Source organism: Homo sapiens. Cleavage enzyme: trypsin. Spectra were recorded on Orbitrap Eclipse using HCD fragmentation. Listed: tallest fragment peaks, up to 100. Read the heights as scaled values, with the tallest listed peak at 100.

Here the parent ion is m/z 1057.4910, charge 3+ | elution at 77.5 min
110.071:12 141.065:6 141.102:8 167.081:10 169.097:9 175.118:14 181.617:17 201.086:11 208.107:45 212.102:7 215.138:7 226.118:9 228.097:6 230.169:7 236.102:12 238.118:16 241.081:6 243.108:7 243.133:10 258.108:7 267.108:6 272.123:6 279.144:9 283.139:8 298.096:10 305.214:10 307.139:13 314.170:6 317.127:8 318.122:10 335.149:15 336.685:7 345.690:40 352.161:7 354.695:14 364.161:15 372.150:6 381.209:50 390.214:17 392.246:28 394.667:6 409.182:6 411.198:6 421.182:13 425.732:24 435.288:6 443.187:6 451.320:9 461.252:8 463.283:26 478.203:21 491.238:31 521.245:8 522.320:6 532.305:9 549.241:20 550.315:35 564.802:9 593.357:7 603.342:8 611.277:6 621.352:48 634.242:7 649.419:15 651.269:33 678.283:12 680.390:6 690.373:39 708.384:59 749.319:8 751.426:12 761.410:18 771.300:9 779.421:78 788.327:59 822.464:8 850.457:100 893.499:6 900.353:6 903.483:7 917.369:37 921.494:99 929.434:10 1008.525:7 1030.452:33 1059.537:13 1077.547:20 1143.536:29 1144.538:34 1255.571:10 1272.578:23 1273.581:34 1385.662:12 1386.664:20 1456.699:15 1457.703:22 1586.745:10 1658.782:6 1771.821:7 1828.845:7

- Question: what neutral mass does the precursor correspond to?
  Evaluating 3 × (m/z − 1.00728) gives 3169.451 Da.

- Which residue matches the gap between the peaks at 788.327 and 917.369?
  The gap amounts to 129.042; the matching residue is glutamate (E) at residue mass 129.043.

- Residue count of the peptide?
  Residue count: 29.

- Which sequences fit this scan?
    (tmtpro)-SASASAAASS(ph)PAGGGAEALELLEHC(cam)GVC(cam)R | 0.98

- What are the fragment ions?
  b7+ (850.457), b8+ (921.494), b6+ (779.421), y6+ (788.327), b5+ (708.384), b4+ (621.352), b5-H2O+ (690.373), y7+ (917.369), b3+ (550.315), b11+ 13C (1273.581), y9+ 13C (1144.538), y8+ (1030.452), y5+ (651.269), y4+ (491.238), y9+ (1143.536), b1+ (392.246), b2+ (463.283), b11+ (1272.578), y12+ 13C (1457.703), b10-H3PO4+ (1077.547), b6-H2O+ (761.410), y12+ (1456.699), y2+ (335.149), y1+ (175.118), imm. H (110.071), a6+ (751.426), y11+ (1385.662), int(AE) (201.086), y2-NH3+ (318.122), int(LE) (243.133), int(HC(cam)) (298.096), whole tag (305.214), b3-H2O+ (532.305), int(PA) (169.097), y6-NH3+ (771.300), int(PAG) (226.118), int(PA-CO) (141.102), int(PAGG) (283.139), int(C(cam)GV) (317.127), b4-H2O+ (603.342), a7+ (822.464), y5-NH3+ (634.242), int(LE-CO) (215.138), int(AGGG) (243.108), int(GAE) (258.108), b8-H2O+ (903.483), a4+ (593.357), b9+ (1008.525), int(PAGGGA) (411.198), a5+ (680.390), int(EAL) (314.170), int(AEA) (272.123), int(EH) (267.108), a3+ (522.320), a2+ (435.288), y6++ (394.667), a8+ (893.499)

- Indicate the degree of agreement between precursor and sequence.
  The deviation from the calculated m/z of 1057.4904 is +0.6 ppm.

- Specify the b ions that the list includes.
  b1, b2, b3, b4, b5, b6, b7, b8, b9 and b11.

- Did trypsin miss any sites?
  No, none.

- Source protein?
  Transcription intermediary factor 1-beta (TRIM28, Q13263), residues 41 to 69.